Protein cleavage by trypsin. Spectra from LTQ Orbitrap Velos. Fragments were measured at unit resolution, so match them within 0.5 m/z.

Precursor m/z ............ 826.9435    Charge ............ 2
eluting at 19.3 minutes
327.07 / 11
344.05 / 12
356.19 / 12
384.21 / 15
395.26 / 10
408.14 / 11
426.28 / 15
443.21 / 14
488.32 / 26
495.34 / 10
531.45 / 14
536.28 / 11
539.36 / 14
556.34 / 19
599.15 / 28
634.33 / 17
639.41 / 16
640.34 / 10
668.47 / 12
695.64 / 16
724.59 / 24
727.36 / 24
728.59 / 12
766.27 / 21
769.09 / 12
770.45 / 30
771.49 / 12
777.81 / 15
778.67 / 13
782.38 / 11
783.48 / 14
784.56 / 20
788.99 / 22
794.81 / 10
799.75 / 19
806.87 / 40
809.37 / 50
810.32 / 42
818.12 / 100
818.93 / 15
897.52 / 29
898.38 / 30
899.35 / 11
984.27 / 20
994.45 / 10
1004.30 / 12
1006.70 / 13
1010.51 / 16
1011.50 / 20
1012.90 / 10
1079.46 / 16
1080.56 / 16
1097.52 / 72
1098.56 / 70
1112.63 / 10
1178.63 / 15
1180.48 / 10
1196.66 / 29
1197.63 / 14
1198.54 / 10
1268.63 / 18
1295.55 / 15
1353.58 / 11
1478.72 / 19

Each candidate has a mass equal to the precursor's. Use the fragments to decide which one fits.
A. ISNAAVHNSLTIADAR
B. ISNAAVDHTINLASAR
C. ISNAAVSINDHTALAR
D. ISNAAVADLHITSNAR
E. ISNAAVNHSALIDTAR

Best fit: C

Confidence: 99%
Interpreted peaks:
mz,ion
531.45,y5+
539.36,b6-NH3+
556.34,b6+
634.33,y12++
668.47,y6+
770.45,y15++
783.48,y7+
818.12,prec-H2O++
897.52,y8+
1010.51,y9+
1097.52,y10+
1178.63,y11-H2O+
1196.66,y11+
1197.63,y11+ isotope
1478.72,b15+